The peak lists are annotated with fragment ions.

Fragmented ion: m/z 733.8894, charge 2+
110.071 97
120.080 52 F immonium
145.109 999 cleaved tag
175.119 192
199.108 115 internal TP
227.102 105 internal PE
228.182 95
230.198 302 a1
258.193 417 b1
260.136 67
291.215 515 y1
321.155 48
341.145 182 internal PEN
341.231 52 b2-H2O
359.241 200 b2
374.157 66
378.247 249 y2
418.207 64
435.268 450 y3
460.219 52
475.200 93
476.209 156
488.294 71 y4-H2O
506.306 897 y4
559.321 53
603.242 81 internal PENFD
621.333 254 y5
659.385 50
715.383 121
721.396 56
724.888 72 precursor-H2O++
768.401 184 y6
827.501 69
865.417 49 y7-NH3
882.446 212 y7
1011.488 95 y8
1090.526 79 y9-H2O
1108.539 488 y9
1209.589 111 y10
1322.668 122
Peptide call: (+144.10)-LTPENFDAGSK(+144.10) 99%
Chemical formula: C59[13C]6H103N15[15N]2O21 | Theoretical neutral mass: 1465.7656 Da | Precursor mass error: -1.0 ppm | Intensity explained: 82% | Backbone bonds with an ion: 10 of 10 | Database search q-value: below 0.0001 | Species: Mus musculus | Neutral mass: 1465.764 Da | Order not shown by the fragments: none

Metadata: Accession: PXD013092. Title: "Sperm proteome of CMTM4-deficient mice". Biological source: Mus musculus. Conditions of this sample: material: sperm; itraq mix: Cmtm4 knockout and wild type. The protease here was trypsin. Recorded on Q Exactive.